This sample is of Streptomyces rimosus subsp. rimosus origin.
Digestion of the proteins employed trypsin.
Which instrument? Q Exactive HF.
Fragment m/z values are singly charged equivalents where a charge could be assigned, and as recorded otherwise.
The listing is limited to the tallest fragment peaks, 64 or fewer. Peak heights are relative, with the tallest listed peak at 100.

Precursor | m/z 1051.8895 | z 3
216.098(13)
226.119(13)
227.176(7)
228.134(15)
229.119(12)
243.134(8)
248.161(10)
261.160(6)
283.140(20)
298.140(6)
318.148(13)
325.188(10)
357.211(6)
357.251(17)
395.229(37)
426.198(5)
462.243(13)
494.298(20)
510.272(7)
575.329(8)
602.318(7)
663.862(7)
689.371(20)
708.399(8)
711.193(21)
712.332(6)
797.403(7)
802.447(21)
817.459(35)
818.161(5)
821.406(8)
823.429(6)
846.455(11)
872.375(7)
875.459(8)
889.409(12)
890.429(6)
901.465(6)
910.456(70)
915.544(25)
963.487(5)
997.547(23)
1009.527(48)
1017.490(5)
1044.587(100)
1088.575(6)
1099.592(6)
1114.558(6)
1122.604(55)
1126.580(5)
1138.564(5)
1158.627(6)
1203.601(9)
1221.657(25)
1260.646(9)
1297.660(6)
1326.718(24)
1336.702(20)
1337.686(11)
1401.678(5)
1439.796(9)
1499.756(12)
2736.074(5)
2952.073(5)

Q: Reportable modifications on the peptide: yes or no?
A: No, none to report.

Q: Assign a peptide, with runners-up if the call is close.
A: NLPQVHILEPGQLNTYDVLVSDDVVFTK (almost certain)

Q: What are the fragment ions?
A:
m/z 248.16: y2
m/z 395.23: y3
m/z 494.30: y4
m/z 708.40: y6
m/z 823.43: y7
m/z 910.46: y8
m/z 1009.53: y9
m/z 1122.60: y10
m/z 1336.70: y12
m/z 1499.76: y13
m/z 228.13: b2
m/z 325.19: b3
m/z 689.37: b6
m/z 802.45: b7
m/z 915.54: b8
m/z 1044.59: b9
m/z 1326.72: b12
m/z 663.86: b12²⁺
m/z 1439.80: b13
m/z 216.10: int NT
m/z 226.12: int PQ
m/z 227.18: int IL
m/z 243.13: int LE
m/z 283.14: int PGQ
m/z 462.24: int PQVH
m/z 575.33: int PQVHI

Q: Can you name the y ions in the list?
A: y2, y3, y4, y6, y7, y8, y9, y10, y12 and y13.